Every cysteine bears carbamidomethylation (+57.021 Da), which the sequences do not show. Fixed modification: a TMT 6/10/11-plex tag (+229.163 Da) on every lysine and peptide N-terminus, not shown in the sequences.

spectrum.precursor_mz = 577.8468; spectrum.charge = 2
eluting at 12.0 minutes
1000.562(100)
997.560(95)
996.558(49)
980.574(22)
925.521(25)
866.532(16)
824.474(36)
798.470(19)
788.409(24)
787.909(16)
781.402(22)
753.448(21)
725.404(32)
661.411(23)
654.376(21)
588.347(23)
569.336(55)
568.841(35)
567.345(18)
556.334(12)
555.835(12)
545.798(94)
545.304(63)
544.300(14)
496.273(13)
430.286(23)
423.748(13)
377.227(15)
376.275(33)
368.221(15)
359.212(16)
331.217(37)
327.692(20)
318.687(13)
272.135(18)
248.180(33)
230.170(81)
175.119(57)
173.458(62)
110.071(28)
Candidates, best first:
1. TVHSVLNR, possible, 50%
2. TVHSVINR, possible, 50%
These differ only by I and L, which have the same mass.
Observed mass: 1153.679 Da
Fragment annotation (first sequence): 110.071 -> H immonium; 175.119 -> y1; 230.170 -> intact tag; 272.135 -> y2-NH3; 318.687 -> b4-H2O 2+; 327.692 -> b4 2+; 331.217 -> b1; 368.221 -> b5-H2O 2+; 377.227 -> b5 2+; 430.286 -> b2; 567.345 -> b3; 568.841 -> precursor-H2O 2+; 569.336 -> precursor-NH3 2+; 588.347 -> y5; 654.376 -> b4; 725.404 -> y6; 753.448 -> b5; 824.474 -> y7; 866.532 -> b6; 980.574 -> b7

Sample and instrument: The sample material stems from Homo sapiens. Sample conditions: material: sperm from semen; clinical group: normal. The sample was digested using trypsin. The fragmentation method was HCD, and the measurements were made on Orbitrap Fusion.